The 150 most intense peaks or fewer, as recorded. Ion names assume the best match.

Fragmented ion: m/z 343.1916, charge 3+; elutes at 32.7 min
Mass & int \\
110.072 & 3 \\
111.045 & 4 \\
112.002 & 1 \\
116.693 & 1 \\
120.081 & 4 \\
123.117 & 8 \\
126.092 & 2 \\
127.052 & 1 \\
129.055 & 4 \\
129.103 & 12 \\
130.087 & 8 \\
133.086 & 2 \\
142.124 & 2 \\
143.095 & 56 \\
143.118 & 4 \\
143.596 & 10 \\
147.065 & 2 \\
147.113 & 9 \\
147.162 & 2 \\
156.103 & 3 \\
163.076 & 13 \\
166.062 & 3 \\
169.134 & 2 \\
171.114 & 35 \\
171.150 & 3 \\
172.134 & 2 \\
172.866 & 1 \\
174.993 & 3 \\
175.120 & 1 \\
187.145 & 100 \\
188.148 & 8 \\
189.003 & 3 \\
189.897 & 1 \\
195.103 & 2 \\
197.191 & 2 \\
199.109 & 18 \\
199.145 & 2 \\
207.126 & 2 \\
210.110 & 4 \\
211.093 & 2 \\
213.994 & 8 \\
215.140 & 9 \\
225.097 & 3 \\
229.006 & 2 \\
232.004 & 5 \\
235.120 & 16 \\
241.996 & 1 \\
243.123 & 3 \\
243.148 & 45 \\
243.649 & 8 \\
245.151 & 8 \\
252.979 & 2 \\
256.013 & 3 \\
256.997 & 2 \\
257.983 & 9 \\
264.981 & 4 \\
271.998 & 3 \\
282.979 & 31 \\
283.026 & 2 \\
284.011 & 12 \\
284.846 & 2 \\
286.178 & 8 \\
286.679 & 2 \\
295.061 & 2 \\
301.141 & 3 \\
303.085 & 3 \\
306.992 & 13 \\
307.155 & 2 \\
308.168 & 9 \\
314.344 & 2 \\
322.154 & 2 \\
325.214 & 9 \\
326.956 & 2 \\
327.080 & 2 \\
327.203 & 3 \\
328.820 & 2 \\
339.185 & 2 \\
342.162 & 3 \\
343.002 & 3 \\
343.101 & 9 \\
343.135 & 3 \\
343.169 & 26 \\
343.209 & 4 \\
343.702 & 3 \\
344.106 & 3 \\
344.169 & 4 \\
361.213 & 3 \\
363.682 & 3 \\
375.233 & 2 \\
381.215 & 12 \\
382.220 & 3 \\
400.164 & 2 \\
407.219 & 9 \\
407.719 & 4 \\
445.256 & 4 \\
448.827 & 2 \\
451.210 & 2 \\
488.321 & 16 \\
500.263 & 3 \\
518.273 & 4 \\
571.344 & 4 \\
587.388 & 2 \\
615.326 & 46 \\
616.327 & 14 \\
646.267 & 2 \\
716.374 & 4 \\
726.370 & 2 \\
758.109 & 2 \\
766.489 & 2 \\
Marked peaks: 147.113 y1 | 381.215 y3 | 518.273 y4 | 615.326 y5 | 308.168 y5++ | 716.374 y6 | 407.219 y7++ | 215.140 b2 | 129.103 y1-H2O | 130.087 y1-NH3 | 500.263 y4-H2O | 187.145 a2 | 322.154 internal PHS | 110.072 imm(H) | 120.081 imm(F) | 188.148 a2 iso1 | 382.220 y3 iso1 | 407.719 y7++ iso1 | 616.327 y5 iso1
Call: TLPTPHSFK 99%
Mods: none
Chemical formula: C48H74N12O13
Calculated mass: 1026.5498 Da
Matched intensity: 33%
Bond coverage: 6 of 8
Protein match: Coiled-coil domain-containing protein 140 (CCDC140, Q96MF4)
Taxon: Homo sapiens
Measured neutral mass: 1026.553 Da
Order not shown by the fragments: T1-L2, S7-F8

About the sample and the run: Derived from Homo sapiens. The proteins had been digested by trypsin. Method used for fragmentation: HCD.